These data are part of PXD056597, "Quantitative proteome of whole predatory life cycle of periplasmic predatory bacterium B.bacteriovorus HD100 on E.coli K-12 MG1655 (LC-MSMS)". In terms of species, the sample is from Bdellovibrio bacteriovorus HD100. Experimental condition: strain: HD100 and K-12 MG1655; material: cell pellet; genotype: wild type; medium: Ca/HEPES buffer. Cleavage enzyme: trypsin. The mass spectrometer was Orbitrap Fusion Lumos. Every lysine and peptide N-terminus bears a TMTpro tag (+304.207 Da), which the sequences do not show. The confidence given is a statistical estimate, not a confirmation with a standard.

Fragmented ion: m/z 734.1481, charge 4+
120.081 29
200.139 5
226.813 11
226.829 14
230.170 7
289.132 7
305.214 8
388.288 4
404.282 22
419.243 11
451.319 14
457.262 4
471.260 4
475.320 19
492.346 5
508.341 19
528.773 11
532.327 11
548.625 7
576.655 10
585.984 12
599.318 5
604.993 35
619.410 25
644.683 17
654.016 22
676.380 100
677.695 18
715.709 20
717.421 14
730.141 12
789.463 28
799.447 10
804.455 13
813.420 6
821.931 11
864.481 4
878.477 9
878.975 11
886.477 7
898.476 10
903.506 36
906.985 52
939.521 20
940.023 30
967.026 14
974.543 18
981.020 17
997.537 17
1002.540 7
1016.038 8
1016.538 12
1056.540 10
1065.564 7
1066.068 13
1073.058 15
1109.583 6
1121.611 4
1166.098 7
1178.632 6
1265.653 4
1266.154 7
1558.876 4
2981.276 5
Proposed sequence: VAQNSHDYRPLGLGFANLGSLLMR 0.99
PTMs: only the fixed ones
Chemical formula: C124[13C]7H210N36[15N]2O36S
Calculated mass: 2932.5666 Da
Taxon: Bdellovibrio bacteriovorus
Residues the ladder does not order: Y8-R9, P10-G12, G19-S20, L22-R24
Assigned peaks:
120.081 29 imm F
200.139 5 ?
226.813 11 ?
226.829 14 ?
230.170 7 ?
289.132 7 y2-17
305.214 8 cleaved tag
388.288 4 ?
404.282 22 b1
419.243 11 y3
451.319 14 ?
457.262 4 ?
471.260 4 b6^2
475.320 19 b2
492.346 5 ?
508.341 19 ?
528.773 11 b7^2
532.327 11 y4
548.625 7 ?
576.655 10 ?
585.984 12 b13^3
599.318 5 ?
604.993 35 b14^3
619.410 25 ?
644.683 17 ?
654.016 22 b15^3
676.380 100 y6
677.695 18 b16^3
715.709 20 b17^3
717.421 14 b4
730.141 12 ?
789.463 28 y7
799.447 10 ?
804.455 13 b5
813.420 6 b12-17^2
821.931 11 b12^2
864.481 4 ?
878.477 9 b13^2
878.975 11 b13^2 isotope
886.477 7 y8-17
898.476 10 b14-17^2
903.506 36 y8
906.985 52 b14^2
939.521 20 y17^2
940.023 30 y17^2 isotope
967.026 14 ?
974.543 18 y9
981.020 17 ?
997.537 17 ?
1002.540 7 ?
1016.038 8 b16^2
1016.538 12 b16^2 isotope
1056.540 10 b7
1065.564 7 y19^2
1066.068 13 y19^2 isotope
1073.058 15 b17^2
1109.583 6 ?
1121.611 4 y10
1166.098 7 y21^2
1178.632 6 y11
1265.653 4 y23^2
1266.154 7 y23^2 isotope
1558.876 4 y15
2981.276 5 ?